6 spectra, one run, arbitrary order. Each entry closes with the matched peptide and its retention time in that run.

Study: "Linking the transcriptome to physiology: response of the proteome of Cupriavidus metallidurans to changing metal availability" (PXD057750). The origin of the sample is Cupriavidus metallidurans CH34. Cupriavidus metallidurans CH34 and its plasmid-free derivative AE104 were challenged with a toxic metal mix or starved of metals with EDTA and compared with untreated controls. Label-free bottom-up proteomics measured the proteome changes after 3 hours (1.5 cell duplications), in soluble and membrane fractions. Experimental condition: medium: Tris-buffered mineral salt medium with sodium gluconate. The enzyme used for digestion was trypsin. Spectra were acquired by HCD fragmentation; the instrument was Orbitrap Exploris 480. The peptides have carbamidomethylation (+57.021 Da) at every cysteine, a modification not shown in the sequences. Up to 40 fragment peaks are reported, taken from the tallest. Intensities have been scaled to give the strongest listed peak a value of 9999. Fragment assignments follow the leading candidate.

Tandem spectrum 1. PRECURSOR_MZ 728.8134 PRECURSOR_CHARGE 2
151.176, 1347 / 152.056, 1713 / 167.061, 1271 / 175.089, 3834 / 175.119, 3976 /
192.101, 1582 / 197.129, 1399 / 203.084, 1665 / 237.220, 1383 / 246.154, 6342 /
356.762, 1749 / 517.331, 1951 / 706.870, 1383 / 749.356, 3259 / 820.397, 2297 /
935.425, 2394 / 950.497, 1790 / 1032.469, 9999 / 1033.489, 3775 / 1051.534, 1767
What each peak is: y1 = 175.119; y2 = 246.154; y7 = 749.356; y8 = 820.397; y9 = 935.425; y10 = 1032.469
Suggested sequence: YTCPDAGTMVDAR, confident
RT: 46.4 min

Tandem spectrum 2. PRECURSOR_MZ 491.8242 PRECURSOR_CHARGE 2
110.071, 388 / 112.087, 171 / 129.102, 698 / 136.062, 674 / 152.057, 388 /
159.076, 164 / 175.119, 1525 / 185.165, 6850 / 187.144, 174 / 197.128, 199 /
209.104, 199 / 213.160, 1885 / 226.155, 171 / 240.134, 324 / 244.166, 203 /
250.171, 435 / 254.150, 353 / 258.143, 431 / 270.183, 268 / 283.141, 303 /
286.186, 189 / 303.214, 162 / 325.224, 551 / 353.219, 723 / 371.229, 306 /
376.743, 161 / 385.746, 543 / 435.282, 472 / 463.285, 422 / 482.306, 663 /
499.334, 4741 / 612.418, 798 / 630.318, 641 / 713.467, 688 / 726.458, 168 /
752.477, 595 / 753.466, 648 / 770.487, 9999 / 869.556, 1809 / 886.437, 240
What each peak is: y1 = 175.119; y2 = 303.214; y4 = 499.334; y4²⁺ = 250.171; y5 = 612.418; y6 = 713.467; y7 = 770.487; y7²⁺ = 385.746; y8 = 869.556; y8²⁺ = 435.282; b2 = 213.160; b3 = 270.183; b4 = 371.229; y2-NH3 = 286.186; y4-NH3 = 482.306; y7-H2O = 752.477; y7-NH3 = 753.466; y7-H2O²⁺ = 376.743; b4-H2O = 353.219; a2 = 185.165; internal GT = 159.076; internal PV = 197.128; internal VGT-H2O = 240.134; internal VGT = 258.143; internal PVK = 325.224; imm R-NH3 = 112.087
Suggested sequence: IVGTIPVKR, confident
RT: 35.3 min

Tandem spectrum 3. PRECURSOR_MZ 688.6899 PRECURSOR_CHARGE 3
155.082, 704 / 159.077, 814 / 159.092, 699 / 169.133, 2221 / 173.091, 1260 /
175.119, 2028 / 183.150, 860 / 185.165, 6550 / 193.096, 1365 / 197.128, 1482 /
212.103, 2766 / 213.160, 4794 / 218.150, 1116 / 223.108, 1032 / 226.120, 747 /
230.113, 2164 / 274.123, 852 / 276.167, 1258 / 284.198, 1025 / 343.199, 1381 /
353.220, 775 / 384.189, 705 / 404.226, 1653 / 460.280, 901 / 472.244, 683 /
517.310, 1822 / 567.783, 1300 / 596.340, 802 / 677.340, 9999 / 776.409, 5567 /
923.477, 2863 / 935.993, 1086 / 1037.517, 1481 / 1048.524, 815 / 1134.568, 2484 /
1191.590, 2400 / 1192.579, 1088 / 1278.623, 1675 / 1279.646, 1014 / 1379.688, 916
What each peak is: y1 = 175.119; y2 = 276.167; y3 = 404.226; y4 = 517.310; y5 = 677.340; y6 = 776.409; y7 = 923.477; y8 = 1037.517; y9 = 1134.568; y10 = 1191.590; y11 = 1278.623; y12 = 1379.688; b2 = 213.160; b3 = 284.198; b4-H2O = 353.220; b7-H2O = 596.340; a2 = 185.165; internal GP = 155.082; internal AS = 159.077; internal AT = 173.091; internal PN = 212.103; internal QT = 230.113; internal CL = 274.123; internal LQT = 343.199
Suggested sequence: VLASAATATSGPNFVCLQTR, confident
RT: 88.9 min

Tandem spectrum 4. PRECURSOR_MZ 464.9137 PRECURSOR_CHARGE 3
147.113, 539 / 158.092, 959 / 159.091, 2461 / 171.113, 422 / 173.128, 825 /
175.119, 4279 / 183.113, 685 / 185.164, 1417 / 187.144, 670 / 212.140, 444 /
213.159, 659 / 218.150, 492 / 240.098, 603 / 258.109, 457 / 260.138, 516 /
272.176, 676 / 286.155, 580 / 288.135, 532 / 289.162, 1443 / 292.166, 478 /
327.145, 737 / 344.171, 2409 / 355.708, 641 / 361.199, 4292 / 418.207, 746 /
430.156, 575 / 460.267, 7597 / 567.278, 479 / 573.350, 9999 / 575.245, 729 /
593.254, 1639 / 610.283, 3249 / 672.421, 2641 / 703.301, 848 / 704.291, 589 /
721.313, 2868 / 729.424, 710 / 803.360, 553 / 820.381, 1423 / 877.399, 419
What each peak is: y1 = 175.119; y2 = 361.199; y3 = 460.267; y4 = 573.350; y5 = 672.421; b2 = 292.166; b5 = 593.254; b6 = 721.313; b7 = 820.381; y1-NH3 = 158.092; y2-NH3 = 344.171; b5-H2O = 575.245; b6-H2O = 703.301; b6-NH3 = 704.291; b7-NH3 = 803.360; internal VL-CO = 185.164; internal VL = 213.159; internal EQ-H2O = 240.098; internal EQ = 258.109; internal VW = 286.155; internal GDEQ = 430.156; imm W = 159.091
Suggested sequence: KYGDEQVLVWR, confident
RT: 66.4 min

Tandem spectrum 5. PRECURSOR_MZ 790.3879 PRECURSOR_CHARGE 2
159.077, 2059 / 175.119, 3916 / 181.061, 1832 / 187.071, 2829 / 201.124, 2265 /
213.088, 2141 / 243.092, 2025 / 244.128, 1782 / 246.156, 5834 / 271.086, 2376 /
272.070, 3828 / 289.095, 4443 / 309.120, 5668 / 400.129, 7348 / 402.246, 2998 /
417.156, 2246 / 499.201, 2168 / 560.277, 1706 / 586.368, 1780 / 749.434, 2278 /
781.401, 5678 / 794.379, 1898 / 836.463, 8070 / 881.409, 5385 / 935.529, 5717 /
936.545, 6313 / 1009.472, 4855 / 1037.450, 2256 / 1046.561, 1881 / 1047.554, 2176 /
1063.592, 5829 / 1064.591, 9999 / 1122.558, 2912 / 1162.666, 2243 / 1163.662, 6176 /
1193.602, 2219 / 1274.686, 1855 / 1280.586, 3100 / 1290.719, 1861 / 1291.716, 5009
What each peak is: y1 = 175.119; y2 = 246.156; y5 = 560.277; y7 = 794.379; y8 = 881.409; y9 = 1009.472; y10 = 1122.558; y11 = 1193.602; b2 = 187.071; a2 = 159.077
Suggested sequence: GELSALQSAYAQDAR, confident
RT: 70.5 min

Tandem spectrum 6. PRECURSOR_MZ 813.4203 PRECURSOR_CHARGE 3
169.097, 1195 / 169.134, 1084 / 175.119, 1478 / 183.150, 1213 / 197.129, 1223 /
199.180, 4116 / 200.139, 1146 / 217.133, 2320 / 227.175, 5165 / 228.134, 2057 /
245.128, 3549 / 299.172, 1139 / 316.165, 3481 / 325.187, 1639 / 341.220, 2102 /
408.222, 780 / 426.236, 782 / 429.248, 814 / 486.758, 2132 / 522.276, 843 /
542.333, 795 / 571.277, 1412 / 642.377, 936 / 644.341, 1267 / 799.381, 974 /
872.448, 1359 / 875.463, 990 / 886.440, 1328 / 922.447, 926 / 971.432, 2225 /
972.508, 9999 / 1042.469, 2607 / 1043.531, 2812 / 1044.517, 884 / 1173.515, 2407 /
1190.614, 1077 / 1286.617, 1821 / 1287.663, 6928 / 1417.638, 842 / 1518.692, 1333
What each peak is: y1 = 175.119; y5 = 571.277; y7 = 799.381; y9 = 971.432; y10 = 1042.469; y11 = 1173.515; y12 = 1286.617; y13 = 1417.638; y14 = 1518.692; b2 = 227.175; b3 = 341.220; a2 = 199.180; internal NLA = 299.172; internal PVQ = 325.187; internal PVQT = 426.236
Suggested sequence: LLNLAAPVQTMLMAGDLDMGHAR, confident
Likely also present: LIIPFAPGGTTDIVGR (2+), giving y9 = 875.463; y10 = 972.508; y12 = 1190.614; y13 = 1287.663
RT: 150.7 min